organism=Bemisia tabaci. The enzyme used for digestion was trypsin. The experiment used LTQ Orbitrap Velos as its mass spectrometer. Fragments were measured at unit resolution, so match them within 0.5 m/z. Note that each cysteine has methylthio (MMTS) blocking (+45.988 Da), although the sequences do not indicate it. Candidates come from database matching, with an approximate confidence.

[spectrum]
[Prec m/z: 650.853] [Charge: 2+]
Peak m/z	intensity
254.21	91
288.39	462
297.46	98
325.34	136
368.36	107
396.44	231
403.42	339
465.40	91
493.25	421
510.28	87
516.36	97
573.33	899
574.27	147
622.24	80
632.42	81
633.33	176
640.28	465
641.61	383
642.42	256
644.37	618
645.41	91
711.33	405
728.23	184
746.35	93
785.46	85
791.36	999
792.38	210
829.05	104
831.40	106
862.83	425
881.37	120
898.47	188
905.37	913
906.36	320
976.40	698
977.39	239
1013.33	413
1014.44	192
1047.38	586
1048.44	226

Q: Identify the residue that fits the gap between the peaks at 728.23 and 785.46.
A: A gap of 57.23 fits glycine (G), residue mass 57.02.

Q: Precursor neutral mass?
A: Evaluating 2 × (m/z − 1.00728) gives 1299.691 Da.

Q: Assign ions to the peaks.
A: 288.39 (y2 +LR); 403.42 (y3 +D); 516.36 (y4 +L); 573.33 (y5 +G); 644.37 (y6 +A); 791.36 (y7 +F); 905.37 (y8 +N); 976.40 (y9 +A); 1047.38 (y10 +A); 622.24 (y12++ +PV); 254.21 (b3 +GPV); 325.34 (b4 +A); 510.28 (b6 +AN); 728.23 (b8 +FA); 785.46 (b9 +G); 898.47 (b10 +L); 1013.33 (b11 +D); 881.37 (b10-NH3); 396.44 (y7++ or b5); 641.61 (precursor-H2O++); 574.27 (y5 iso1); 645.41 (y6 iso1); 792.38 (y7 iso1); 906.36 (y8 iso1); 977.39 (y9 iso1); 1014.44 (b11 iso1); 1048.44 (y10 iso1)

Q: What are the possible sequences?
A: GPVAANFAGLDLR
Match probability: 99%

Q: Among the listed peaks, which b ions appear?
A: b3, b4, b6, b8, b9, b10 and b11.

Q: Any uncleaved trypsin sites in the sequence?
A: Missed sites: 0.